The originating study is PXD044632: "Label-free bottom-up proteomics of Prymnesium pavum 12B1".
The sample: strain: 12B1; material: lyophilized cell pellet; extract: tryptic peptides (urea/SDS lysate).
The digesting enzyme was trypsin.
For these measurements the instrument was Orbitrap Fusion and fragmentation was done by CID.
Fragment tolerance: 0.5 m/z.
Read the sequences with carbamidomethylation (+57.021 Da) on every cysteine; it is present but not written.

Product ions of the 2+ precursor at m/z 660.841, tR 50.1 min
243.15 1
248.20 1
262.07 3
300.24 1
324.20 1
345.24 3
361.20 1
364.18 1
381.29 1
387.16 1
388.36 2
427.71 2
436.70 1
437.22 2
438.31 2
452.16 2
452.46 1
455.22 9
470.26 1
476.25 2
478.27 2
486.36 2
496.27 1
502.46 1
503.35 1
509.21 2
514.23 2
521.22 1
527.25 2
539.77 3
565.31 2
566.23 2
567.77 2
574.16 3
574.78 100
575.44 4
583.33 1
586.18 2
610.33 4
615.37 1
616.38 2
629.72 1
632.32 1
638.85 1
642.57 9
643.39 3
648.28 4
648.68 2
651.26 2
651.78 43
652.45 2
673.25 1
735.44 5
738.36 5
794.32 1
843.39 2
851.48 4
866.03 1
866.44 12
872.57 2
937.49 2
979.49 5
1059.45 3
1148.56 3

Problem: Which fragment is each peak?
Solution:
mz,ion
610.33,y5
738.36,y6 +Q
851.48,y7 +L
979.49,y9 +GA
539.77,y10^2 +V
345.24,y3-NH3
452.16,b5-H2O
651.78,prec-H2O^2

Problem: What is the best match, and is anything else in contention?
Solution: ELVGALQTM[Oxidation]NTK, 99%

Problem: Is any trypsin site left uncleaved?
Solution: No site was missed.

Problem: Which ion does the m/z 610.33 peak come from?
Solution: m/z 610.33 is labelled y5, which refers to the last 5 residues (TMNTK), charge 1+.

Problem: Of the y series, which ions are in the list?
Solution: y5, y6, y7, y9 and y10.

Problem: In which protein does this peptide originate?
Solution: legumain (AB1Y20_009261, A0AB34K1L1), residues 159 to 170.